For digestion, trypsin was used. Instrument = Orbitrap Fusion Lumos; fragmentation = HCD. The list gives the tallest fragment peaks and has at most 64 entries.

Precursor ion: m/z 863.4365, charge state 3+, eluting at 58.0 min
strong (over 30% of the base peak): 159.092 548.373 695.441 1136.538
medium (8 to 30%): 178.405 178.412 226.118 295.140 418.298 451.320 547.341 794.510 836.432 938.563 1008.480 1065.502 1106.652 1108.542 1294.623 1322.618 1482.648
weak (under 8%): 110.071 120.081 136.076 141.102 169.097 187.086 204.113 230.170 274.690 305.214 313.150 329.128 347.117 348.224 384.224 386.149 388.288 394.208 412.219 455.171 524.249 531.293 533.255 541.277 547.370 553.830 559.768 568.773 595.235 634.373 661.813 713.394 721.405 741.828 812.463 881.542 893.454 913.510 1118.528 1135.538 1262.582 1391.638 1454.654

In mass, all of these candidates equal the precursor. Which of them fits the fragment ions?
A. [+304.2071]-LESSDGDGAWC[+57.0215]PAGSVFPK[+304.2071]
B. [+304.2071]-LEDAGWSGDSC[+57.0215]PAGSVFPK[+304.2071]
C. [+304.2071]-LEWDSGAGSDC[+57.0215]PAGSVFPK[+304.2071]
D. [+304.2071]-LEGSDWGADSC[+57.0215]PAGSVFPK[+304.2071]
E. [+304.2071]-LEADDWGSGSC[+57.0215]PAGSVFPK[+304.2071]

A
The matched b and y ions number 21 for A, 14 for B, 14 for C, 14 for D and 14 for E.

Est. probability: 0.99
Fragment annotation:
m/z 120.081: Imm-F
m/z 141.102: int PA-CO
m/z 159.092: Imm-W
m/z 169.097: int PA
m/z 226.118: int PAG
m/z 274.690: y2 2+
m/z 305.214: whole tag
m/z 313.150: int PAGS
m/z 329.128: int C[+57.0215]PA
m/z 347.117: int WC[+57.0215]
m/z 348.224: y3 2+
m/z 386.149: int C[+57.0215]PAG
m/z 412.219: int PAGSV
m/z 418.298: b1
m/z 451.320: y1
m/z 547.341: b2
m/z 548.373: y2
m/z 553.830: y8 2+
m/z 634.373: b3
m/z 695.441: y3
m/z 721.405: b4
m/z 794.510: y4
m/z 836.432: b5
m/z 881.542: y5
m/z 893.454: b6
m/z 938.563: y6
m/z 1008.480: b7
m/z 1065.502: b8
m/z 1106.652: y8
m/z 1108.542: a9
m/z 1118.528: b9-H2O
m/z 1136.538: b9
m/z 1294.623: a10
m/z 1322.618: b10
m/z 1454.654: a11
m/z 1482.648: b11